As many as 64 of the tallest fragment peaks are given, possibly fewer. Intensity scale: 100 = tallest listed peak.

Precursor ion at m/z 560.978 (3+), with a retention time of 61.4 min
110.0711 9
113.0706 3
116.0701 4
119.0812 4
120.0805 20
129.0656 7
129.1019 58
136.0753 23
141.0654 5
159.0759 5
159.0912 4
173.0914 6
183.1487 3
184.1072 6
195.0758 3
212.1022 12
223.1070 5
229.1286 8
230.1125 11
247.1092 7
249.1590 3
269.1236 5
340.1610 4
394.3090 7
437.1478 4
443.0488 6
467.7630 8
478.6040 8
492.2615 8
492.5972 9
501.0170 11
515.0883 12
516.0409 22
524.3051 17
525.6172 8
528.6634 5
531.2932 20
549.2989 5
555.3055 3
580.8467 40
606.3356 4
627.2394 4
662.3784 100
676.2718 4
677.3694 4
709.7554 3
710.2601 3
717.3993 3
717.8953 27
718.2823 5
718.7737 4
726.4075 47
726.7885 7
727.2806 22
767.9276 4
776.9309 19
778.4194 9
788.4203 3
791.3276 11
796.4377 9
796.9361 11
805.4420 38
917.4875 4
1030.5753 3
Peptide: AGTQYLLRTANRLFG
P(correct): 99%
Modified residues: none
Matched intensity: 59%
Organism: Homo sapiens
Measured neutral mass: 1679.912 Da
Order not fixed by the main ion series: N11-L13, F14-G15
Fragment assignments:
| m/z | ion |
|---|---|
| 662.3784 | y11 2+ |
| 726.4075 | y12 2+ |
| 580.8467 | y10 2+ |
| 805.4420 | y14 2+ |
| 717.8953 | y12-NH3 2+ |
| 136.0753 | Y immonium |
| 120.0805 | F immonium |
| 776.9309 | y13 2+ |
| 524.3051 | y9 2+ |
| 212.1022 | b3-H2O |
| 796.9361 | y14-NH3 2+ |
| 230.1125 | b3 |
| 778.4194 | y7 |
| 796.4377 | y14-H2O 2+ |
| 467.7630 | y8 2+ |
| 129.0656 | b2 |
| 173.0914 | TA internal |
| 223.1070 | y2 |
| 141.0654 | GT-H2O internal |
| 159.0759 | GT internal |
| 340.1610 | b4-H2O |
| 677.3694 | y6 |
| 767.9276 | y13-H2O 2+ |
| 606.3356 | y5 |
| 917.4875 | y8-NH3 |
| 717.3993 | y12-H2O 2+ |
| 1030.5753 | y9-NH3 |
| 555.3055 | precursor-NH3 3+ |

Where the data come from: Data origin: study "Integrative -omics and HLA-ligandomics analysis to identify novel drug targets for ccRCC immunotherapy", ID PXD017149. The sample was taken from Homo sapiens. The sample: material: tumor tissue; clinical group: clear cell renal cell carcinoma; extract: HLA class II peptides (Tü39 and L243 immunoprecipitation). Peptides analyzed as is, no protease digest. Acquisition details: instrument LTQ Orbitrap, fragmentation HCD.